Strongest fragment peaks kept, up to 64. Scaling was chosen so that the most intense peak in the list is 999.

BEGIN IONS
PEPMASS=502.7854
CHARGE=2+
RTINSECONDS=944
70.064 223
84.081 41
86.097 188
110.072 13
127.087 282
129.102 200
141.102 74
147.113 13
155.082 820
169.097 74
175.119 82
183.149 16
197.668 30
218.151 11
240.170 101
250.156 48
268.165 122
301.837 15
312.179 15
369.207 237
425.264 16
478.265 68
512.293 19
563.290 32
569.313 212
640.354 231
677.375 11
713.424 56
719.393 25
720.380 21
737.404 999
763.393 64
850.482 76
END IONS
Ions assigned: {"immonium P": 70.06, "immonium L/I": 86.10, "immonium H": 110.07, "a2": 127.09, "PA-CO internal": 141.10, "b2": 155.08, "PA internal": 169.10, "y1": 175.12, "a3": 240.17, "b3-H2O": 250.16, "b3": 268.17, "y2": 312.18, "y7++": 369.21, "y3": 425.26, "y4": 512.29, "PAGSLH internal": 563.29, "y5": 569.31, "y6": 640.35, "y7-H2O": 719.39, "y7-NH3": 720.38, "y7": 737.40, "y8": 850.48}
Top candidate: GPLPAGSLHR, 0.99
Modified residues: none; Chemical formula: C44H73N15O12; Calculated monoisotopic mass: 1003.5563 Da; Mass error: -0.1 ppm; Intensity explained: 88%; Bonds covered: 8 of 9; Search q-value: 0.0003; From protein: Uncharacterized protein (SMACR_05066, A0A8S8ZZA4); Taxon: Sordaria macrospora; Measured neutral mass: 1003.556 Da; Residues the ladder does not order: G1-P2

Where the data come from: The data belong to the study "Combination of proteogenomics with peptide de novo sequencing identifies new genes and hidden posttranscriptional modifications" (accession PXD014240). Taxon: Sordaria macrospora. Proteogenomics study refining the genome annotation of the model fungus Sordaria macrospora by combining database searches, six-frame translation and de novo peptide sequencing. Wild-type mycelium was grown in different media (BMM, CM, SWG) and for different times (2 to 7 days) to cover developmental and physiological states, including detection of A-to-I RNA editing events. Recorded for this sample: strain: R19027 (wild type); genotype: wild type; genome: PRJNA391581; material: mycelium; time: 7 days; medium: BMM liquid medium; method: trypsin digestion, pH 8. Cleaved with trypsin.